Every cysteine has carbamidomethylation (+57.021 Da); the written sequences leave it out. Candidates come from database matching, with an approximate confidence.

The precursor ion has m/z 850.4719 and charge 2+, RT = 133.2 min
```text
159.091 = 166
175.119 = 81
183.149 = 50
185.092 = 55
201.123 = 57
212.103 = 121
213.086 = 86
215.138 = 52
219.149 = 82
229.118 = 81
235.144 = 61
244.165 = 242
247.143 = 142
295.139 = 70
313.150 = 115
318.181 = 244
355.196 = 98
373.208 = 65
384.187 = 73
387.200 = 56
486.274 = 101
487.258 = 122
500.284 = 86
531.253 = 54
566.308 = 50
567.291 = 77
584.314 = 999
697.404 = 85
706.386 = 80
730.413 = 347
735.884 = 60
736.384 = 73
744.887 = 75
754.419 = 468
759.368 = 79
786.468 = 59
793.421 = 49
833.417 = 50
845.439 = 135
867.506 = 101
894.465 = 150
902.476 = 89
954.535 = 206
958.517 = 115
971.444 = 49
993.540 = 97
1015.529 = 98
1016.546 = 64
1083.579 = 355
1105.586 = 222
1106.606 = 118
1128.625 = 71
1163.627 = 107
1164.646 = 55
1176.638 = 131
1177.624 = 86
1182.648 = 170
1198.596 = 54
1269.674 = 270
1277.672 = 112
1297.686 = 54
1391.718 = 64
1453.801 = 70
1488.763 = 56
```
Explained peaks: 175.12 [y1 +R]; 487.26 [y5]; 584.31 [y6 +P]; 697.40 [y7 +L]; 754.42 [y8 +G]; 867.51 [y9 +L]; 954.54 [y10 +S]; 1083.58 [y11 +E]; 1182.65 [y12 +V]; 1269.67 [y13 +S]; 1453.80 [y15 +AL]; 247.14 [b2 +VF]; 318.18 [b3 +A]; 566.31 [y6-H2O]; 567.29 [y6-NH3]; 1164.65 [y12-H2O]; 500.28 [b5-H2O]; 219.15 [a2]; 201.12 [int(LS)]; 229.12 [int(VE)]; 313.15 [int(PGAS)]
Match: VFALSVESLGLPPGASR
ID confidence: secure, 99%
Alternative assignments: none close
Modified residues: none; Molecular formula: C77H126N20O23; Mass error: -0.7 ppm; Explained intensity: 49%; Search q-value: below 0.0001; Protein: UPF0098 protein aq_1250 (aq_1250, O67293); Organism: Aquifex aeolicus; Order not shown by the fragments: V1-F2, P13-S16

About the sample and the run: Biological source: Aquifex aeolicus. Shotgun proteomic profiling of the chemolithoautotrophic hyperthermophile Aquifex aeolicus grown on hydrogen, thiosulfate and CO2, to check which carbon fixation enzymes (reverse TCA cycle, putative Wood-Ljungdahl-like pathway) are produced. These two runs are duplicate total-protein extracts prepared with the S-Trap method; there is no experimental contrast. Sample conditions: strain: VF5; material: cells; medium: SME mineral medium with thiosulfate under H2/CO2; time: late exponential phase; extract: total protein extract (5% SDS), S-Trap digestion. Digestion protease: trypsin. Note that the data were acquired on Q Exactive with HCD fragmentation.